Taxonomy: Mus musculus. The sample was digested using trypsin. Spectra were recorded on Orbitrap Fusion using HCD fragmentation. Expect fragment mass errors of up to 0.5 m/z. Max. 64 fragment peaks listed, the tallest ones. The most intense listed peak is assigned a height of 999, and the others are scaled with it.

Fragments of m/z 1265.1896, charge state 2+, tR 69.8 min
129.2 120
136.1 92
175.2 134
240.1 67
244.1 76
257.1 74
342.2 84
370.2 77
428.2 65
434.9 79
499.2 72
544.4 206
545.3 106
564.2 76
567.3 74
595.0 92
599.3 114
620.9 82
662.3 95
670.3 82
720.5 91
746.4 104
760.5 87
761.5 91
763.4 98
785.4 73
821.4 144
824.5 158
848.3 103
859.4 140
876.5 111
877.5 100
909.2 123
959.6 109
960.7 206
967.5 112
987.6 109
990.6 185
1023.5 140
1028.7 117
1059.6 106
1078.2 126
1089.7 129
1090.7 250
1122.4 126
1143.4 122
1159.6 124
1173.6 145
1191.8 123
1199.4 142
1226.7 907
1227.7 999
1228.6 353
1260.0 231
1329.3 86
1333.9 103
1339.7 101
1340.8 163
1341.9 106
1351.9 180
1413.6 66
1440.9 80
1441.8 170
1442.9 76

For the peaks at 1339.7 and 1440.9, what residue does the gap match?
Measured gap 101.2 versus residue mass 101.0: a match to threonine (T).

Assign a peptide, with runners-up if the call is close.
AQGLYETINVTIPAGIQTDQKIR [99%]

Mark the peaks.
* 136.1 = immonium Y
* 175.2 = y1
* 240.1 = b3-NH3
* 257.1 = b3
* 342.2 = a4
* 370.2 = b4
* 544.4 = y4
* 662.3 = b6
* 746.4 = b7-NH3
* 760.5 = y6
* 763.4 = b7
* 859.4 = b8-NH3
* 876.5 = b8
* 990.6 = b9
* 1089.7 = b10
* 1173.6 = b11-NH3
* 1226.7 = y11
* 1339.7 = y12
* 1440.9 = y13

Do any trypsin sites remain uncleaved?
Yes, 1; the enzyme did not cut after K21.

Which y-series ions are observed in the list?
y1, y4, y6, y11, y12 and y13.

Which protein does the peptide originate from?
DnaJ homolog subfamily A member 3, mitochondrial (Dnaja3, Q99M87), residues 365 to 387.